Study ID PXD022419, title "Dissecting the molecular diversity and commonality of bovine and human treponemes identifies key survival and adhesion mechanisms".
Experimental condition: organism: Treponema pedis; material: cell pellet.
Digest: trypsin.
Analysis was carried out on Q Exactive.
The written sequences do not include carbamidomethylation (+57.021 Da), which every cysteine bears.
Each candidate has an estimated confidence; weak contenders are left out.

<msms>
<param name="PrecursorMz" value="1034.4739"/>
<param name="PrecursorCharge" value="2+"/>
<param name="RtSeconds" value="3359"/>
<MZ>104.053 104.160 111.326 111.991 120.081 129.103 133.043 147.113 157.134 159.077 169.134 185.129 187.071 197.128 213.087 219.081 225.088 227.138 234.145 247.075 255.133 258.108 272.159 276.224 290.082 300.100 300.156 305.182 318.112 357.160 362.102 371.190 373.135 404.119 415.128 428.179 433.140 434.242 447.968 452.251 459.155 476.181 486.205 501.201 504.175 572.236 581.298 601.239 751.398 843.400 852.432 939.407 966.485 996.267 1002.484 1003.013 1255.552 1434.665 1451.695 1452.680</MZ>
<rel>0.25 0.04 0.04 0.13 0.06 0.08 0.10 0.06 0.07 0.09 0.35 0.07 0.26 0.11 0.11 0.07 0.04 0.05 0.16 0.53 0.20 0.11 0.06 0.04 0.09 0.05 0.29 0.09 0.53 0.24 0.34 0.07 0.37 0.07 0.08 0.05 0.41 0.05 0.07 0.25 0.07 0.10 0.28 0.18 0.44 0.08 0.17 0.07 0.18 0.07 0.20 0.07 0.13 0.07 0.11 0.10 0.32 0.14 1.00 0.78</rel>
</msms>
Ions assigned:
| m/z | ion |
|---|---|
| 147.113 | y1 |
| 234.145 | y2 |
| 305.182 | y3 |
| 452.251 | y4 |
| 581.298 | y5 |
| 751.398 | y7 |
| 852.432 | y8 |
| 966.485 | y9 |
| 1255.552 | y11 |
| 1451.695 | y13 |
| 187.071 | b2 |
| 318.112 | b3 |
| 433.140 | b4 |
| 504.175 | b5 |
| 129.103 | y1-H2O |
| 434.242 | y4-H2O |
| 1434.665 | y13-NH3 |
| 300.100 | b3-H2O |
| 415.128 | b4-H2O |
| 159.077 | a2 |
| 476.181 | a5 |
| 157.134 | AL-CO internal |
| 169.134 | PV-CO internal |
| 185.129 | AL internal |
| 197.128 | PV internal |
| 219.081 | DM-CO internal |
| 247.075 | DM internal |
| 272.159 | TGL internal |
| 290.082 | CE internal |
| 300.156 | DAL internal |
| 357.160 | PVC internal |
| 362.102 | DMD internal |
| 486.205 | PVCE internal |
| 104.053 | immonium M |
| 120.081 | immonium F |
| 133.043 | immonium C(cam) |
Best match: ADMDALPVCENTGLEFASK - 99%
Mods: only the fixed ones; Formula: C87H138N22O32S2; Calculated mass: 2066.9289 Da; Error: +2.1 ppm; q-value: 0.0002; Stretches of unproven order: A1-D2, P7-V8, C9-E10, G13-L14